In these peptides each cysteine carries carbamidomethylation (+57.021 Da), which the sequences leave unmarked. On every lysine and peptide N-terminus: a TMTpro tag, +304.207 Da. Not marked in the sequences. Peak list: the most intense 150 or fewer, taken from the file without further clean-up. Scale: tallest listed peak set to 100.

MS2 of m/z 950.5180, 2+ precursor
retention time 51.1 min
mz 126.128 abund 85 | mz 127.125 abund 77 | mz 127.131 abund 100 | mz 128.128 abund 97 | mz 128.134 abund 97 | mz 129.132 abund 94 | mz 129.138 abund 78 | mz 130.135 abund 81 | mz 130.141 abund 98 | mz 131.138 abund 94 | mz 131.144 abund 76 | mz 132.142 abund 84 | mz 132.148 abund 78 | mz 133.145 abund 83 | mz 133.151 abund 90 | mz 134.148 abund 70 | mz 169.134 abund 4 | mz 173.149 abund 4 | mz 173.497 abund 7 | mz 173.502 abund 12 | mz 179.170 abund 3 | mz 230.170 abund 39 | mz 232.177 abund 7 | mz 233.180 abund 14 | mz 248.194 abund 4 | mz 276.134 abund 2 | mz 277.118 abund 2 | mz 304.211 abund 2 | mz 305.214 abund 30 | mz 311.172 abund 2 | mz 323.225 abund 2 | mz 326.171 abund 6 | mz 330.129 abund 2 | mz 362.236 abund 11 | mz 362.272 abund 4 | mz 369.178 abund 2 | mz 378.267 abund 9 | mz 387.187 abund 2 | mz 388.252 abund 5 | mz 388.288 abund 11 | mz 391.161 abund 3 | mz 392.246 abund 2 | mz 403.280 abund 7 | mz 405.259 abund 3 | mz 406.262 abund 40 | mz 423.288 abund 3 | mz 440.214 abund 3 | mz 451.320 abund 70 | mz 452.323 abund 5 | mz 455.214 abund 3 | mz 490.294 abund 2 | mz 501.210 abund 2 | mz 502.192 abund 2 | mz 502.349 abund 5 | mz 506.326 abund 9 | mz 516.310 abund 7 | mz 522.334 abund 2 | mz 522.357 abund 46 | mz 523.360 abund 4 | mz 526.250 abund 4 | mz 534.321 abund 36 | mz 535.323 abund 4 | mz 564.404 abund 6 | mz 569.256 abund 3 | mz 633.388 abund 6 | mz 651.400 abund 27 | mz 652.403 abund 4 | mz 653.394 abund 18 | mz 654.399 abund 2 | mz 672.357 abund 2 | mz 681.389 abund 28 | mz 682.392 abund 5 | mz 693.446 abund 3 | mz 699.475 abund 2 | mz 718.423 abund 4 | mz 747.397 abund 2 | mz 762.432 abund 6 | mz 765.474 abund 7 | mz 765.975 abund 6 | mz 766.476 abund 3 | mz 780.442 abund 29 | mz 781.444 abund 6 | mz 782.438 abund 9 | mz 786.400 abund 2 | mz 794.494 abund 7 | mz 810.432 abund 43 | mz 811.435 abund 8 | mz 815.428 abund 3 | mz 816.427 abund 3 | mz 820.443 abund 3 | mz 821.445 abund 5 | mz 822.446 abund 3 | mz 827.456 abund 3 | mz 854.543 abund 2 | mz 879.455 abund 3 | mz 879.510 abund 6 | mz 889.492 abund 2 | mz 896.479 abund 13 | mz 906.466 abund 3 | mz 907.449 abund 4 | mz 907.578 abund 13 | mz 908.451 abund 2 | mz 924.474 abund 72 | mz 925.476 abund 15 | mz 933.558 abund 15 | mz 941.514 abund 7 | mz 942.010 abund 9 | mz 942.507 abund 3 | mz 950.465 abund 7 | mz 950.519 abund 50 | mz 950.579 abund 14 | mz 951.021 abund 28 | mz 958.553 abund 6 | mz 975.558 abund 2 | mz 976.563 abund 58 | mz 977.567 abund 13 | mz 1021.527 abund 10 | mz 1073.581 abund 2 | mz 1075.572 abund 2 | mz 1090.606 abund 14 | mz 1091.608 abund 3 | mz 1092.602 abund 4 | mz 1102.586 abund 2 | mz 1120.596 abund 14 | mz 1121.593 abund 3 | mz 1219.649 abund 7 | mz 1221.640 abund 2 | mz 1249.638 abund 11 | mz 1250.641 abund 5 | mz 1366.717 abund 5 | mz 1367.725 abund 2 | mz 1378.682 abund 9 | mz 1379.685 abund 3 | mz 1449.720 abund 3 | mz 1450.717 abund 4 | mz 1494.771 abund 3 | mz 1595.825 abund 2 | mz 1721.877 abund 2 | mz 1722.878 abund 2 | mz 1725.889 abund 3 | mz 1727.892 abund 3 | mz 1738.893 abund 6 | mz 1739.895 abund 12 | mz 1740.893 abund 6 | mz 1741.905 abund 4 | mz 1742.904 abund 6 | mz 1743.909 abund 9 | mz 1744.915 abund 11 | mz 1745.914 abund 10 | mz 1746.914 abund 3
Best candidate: TQFENPVEEAK, secure, 99%
PTMs: only the fixed ones
Calculated monoisotopic mass: 1899.0235 Da
Cleavages seen: 10 of 10
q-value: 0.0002
What each peak is:
126.128	tag reporter
127.125	tag reporter
127.131	tag reporter
128.128	tag reporter
128.134	tag reporter
129.132	tag reporter
129.138	tag reporter
130.135	tag reporter
130.141	tag reporter
131.138	tag reporter
131.144	tag reporter
132.142	tag reporter
132.148	tag reporter
133.145	tag reporter
133.151	tag reporter
134.148	tag reporter
276.134	internal QF
277.118	internal FE
305.214	intact tag
311.172	internal NPV
326.171	internal PVE
330.129	internal EEA
378.267	a1
391.161	internal FEN
406.262	b1
440.214	internal ENPV
451.320	y1
452.323	y1 iso1
455.214	internal PVEE
506.326	a2
516.310	b2-H2O
522.357	y2
523.360	y2 iso1
526.250	internal PVEEA
534.321	b2
535.323	b2 iso1
633.388	y3-H2O
651.400	y3
652.403	y3 iso1
653.394	a3
654.399	a3 iso1
681.389	b3
682.392	b3 iso1
762.432	y4-H2O
780.442	y4
781.444	y4 iso1
782.438	a4
810.432	b4
811.435	b4 iso1
879.510	y5
896.479	a5
906.466	b5-H2O
907.449	b5-NH3
908.451	b5-NH3 iso1
924.474	b5
925.476	b5 iso1
941.514	precursor-H2O 2+
942.010	precursor-H2O 2+ iso1
942.507	precursor-H2O 2+ iso2
950.519	precursor 2+
951.021	precursor 2+ iso1
958.553	y6-H2O
976.563	y6
977.567	y6 iso1
1021.527	b6
1073.581	y7-NH3
1090.606	y7
1091.608	y7 iso1
1092.602	a7
1102.586	b7-H2O
1120.596	b7
1121.593	b7 iso1
1219.649	y8
1221.640	a8
1249.638	b8
1250.641	b8 iso1
1366.717	y9
1367.725	y9 iso1
1378.682	b9
1379.685	b9 iso1
1449.720	b10
1450.717	b10 iso1
1494.771	y10

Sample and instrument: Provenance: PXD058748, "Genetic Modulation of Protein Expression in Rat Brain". Taxon: Rattus norvegicus. Recorded for this sample: material: whole brain. Proteolysis was carried out with trypsin. How were the spectra acquired? On Orbitrap Fusion, using HCD.